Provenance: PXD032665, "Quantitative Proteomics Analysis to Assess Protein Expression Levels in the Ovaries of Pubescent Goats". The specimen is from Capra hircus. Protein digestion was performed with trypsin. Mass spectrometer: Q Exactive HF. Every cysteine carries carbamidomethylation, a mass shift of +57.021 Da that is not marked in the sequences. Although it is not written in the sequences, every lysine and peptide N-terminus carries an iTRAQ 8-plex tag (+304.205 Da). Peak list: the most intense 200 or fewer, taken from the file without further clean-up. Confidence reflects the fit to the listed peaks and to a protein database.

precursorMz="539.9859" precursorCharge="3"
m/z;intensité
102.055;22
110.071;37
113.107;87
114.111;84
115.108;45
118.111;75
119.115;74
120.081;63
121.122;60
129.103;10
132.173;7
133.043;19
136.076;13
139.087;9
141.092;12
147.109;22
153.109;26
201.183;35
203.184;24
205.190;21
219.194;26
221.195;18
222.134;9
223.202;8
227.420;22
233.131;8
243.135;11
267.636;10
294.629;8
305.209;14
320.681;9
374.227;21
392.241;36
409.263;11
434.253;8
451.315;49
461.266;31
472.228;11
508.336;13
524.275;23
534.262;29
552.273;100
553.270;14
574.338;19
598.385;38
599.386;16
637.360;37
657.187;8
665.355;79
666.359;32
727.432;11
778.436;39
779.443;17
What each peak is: imm. E (102.055) | reporter ion (113.107) | reporter ion (114.111) | reporter ion (115.108) | reporter ion (118.111) | reporter ion (119.115) | reporter ion (121.122) | imm. C(cam) (133.043) | intact tag (305.209) | b1 (392.241) | y1 (451.315) | a2 (524.275) | b2-H2O (534.262) | b2 (552.273) | y2 (598.385) | y2 M+1 (599.386) | a3 (637.360) | b3 (665.355) | b3 M+1 (666.359) | y3 (727.432) | b4 (778.436) | b4 M+1 (779.443)
Putative peptide: SCIILEFK (0.99)
Formula: C60[13C]14H124N16[15N]2O19S | Theoretical neutral mass: 1616.9421 Da | Precursor mass error: -3.9 ppm | Cleavages seen: 7 of 7 | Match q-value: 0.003 | Residues the ladder does not order: none